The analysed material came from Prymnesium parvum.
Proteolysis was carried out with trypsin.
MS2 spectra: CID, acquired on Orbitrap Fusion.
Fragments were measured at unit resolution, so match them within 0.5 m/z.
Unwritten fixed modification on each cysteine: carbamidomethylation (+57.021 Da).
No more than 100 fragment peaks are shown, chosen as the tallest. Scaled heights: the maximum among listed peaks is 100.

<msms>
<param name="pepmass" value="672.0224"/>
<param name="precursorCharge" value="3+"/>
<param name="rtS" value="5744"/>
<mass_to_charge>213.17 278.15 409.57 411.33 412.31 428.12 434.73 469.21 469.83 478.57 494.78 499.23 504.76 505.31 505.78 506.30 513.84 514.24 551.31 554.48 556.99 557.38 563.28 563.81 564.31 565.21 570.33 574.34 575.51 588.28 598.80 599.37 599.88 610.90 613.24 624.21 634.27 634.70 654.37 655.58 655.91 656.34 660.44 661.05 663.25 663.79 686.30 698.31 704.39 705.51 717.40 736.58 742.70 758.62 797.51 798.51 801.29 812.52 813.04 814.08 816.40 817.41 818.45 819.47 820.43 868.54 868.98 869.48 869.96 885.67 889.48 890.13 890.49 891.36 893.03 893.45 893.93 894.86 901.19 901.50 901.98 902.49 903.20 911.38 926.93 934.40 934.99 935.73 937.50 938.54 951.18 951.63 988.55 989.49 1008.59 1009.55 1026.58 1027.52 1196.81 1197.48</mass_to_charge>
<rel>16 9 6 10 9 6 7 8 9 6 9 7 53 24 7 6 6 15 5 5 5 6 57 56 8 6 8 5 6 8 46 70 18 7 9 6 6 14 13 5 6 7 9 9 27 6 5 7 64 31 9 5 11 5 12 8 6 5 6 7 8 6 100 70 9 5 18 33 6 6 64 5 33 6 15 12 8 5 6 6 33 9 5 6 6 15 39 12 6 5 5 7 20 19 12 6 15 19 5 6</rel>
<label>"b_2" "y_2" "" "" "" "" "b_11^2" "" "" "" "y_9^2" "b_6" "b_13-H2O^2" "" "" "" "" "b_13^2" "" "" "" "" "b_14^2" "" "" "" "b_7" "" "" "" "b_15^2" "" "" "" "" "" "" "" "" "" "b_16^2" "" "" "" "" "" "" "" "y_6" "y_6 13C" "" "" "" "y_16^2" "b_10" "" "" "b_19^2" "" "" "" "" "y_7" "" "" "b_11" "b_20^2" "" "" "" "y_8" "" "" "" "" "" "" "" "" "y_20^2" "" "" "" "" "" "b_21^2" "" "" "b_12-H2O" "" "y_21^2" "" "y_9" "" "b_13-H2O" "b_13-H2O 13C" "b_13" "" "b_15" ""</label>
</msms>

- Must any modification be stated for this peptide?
  No, none to report.

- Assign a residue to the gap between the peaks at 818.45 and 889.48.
  Gap 71.03: alanine (A), residue mass 71.04.

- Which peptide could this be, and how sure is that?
  IVAGGTAGAVASAVANPTDLMK (prob. 99%)

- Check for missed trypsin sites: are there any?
  No missed sites.

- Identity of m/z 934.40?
  m/z 934.40 represents b_21^2, namely the first 21 residues (IVAGGTAGAVASAVANPTDLM), charge 2+.

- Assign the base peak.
  Ion y_7 is the peak at m/z 818.45: the last 7 residues (NPTDLMK), charge 1+.

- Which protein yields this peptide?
  Uncharacterized protein (AB1Y20_004965, A0AB34J4K9), residues 107 to 128.